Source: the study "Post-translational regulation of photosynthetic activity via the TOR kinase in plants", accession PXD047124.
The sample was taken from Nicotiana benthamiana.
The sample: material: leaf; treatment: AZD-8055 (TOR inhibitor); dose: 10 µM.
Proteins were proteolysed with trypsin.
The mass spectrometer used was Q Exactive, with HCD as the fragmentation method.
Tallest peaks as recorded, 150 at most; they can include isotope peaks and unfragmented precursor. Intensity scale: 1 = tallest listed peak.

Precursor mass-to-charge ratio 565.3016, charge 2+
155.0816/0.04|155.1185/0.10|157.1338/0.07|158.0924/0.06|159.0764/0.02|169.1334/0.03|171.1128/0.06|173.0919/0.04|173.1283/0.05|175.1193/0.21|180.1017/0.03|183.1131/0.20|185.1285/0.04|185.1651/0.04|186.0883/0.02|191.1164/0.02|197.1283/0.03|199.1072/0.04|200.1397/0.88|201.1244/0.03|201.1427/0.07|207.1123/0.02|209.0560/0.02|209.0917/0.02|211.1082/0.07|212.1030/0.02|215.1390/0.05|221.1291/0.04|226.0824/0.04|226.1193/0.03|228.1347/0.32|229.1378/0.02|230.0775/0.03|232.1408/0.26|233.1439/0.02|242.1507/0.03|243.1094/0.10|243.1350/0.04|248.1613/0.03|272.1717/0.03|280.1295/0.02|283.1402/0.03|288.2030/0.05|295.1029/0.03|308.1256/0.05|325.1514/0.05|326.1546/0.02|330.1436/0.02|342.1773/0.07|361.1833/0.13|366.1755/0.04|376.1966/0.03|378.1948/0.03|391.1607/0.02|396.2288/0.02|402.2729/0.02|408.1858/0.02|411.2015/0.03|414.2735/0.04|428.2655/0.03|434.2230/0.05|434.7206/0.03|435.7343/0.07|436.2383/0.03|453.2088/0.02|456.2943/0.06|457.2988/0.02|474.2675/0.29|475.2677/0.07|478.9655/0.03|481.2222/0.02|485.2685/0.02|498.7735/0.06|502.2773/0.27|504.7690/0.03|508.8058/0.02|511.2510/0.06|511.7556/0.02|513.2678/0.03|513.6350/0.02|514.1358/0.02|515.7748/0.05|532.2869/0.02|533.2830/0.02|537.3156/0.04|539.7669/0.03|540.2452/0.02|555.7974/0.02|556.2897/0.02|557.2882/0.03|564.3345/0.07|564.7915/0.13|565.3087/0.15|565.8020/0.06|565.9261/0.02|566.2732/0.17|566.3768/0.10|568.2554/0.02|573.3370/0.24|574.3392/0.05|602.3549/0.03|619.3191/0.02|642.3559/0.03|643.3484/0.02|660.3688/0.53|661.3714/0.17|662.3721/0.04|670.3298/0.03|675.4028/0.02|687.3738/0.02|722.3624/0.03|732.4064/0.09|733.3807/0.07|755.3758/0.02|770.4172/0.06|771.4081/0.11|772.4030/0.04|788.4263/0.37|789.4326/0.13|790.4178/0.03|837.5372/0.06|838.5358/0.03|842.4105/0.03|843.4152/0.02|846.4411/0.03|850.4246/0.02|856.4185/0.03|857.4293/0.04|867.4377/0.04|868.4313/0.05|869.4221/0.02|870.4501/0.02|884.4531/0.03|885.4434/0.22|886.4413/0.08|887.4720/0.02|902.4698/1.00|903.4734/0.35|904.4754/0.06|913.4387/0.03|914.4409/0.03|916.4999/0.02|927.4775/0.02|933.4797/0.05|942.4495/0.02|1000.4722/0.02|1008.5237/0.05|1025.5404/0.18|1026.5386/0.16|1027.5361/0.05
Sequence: NLNQSVLEGR
Match confidence: high, 99%
Modified residues: none; Chemical formula: C46H80N16O17; Calculated monoisotopic mass: 1128.5887 Da; Mass error: -0.1 ppm; Share of listed intensity explained: 56%; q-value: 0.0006; Measured neutral mass: 1128.589 Da
Fragment annotation:
- y1-NH3, 158.09
- y1, 175.12
- a2, 200.14
- a2 isotope, 201.14
- b2-NH3, 211.11
- LE-CO internal, 215.14
- b2, 228.13
- b2 isotope, 229.14
- y2, 232.14
- y2 isotope, 233.14
- NQ internal, 243.11
- LE internal, 243.14
- b3-NH3, 325.15
- b3-NH3 isotope, 326.15
- NQS internal, 330.14
- b3, 342.18
- y3, 361.18
- b4-NH3, 453.21
- y4, 474.27
- y4 isotope, 475.27
- b5-NH3, 540.25
- y5, 573.34
- y5 isotope, 574.34
- y6-H2O, 642.36
- y6-NH3, 643.35
- y6, 660.37
- y6 isotope, 661.37
- y6 2nd isotope, 662.37
- y7-H2O, 770.42
- y7-NH3, 771.41
- y7, 788.43
- y7 isotope, 789.43
- y8-H2O, 884.45
- y8-NH3, 885.44
- y8-NH3 isotope, 886.44
- y8, 902.47
- y8 isotope, 903.47
- y8 2nd isotope, 904.48